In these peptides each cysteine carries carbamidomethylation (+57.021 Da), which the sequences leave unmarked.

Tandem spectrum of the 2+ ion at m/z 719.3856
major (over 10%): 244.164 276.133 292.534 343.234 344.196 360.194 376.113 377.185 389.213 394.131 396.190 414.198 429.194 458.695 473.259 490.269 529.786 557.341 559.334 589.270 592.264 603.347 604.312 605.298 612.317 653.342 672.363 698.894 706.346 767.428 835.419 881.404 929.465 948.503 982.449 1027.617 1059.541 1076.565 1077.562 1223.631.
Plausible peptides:
1) ITFQLYDDVVPK: firm, 99%
Calculated mass: 1436.7551 Da
Precursor mass error: +1.1 ppm
Bond coverage: 7 of 11
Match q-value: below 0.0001
Precursor neutral mass: 1436.757 Da
Stretches of unproven order: I1-T2, D7-V9, P11-K12
Identified fragments:
y7	835.42
y8	948.50
b4	490.27
y9 M+1	1077.56
y2	244.16
y9	1076.57
b3-H2O	344.20
TFQ internal	377.19
y6	672.36
FQ internal	276.13
y10	1223.63
b5	603.35
y10(2+)	612.32
y3	343.23
DDVV internal	429.19
y9-NH3	1059.54
y9-H2O(2+)	529.79

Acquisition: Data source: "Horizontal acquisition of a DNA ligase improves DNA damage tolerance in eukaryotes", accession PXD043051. Biological source: Adineta vaga. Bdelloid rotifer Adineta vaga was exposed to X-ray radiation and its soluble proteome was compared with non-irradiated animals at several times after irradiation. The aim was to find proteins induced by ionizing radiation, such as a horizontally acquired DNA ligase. Conditions of this sample: material: whole animal soluble protein extract. Digest: trypsin. Instrument: timsTOF Pro.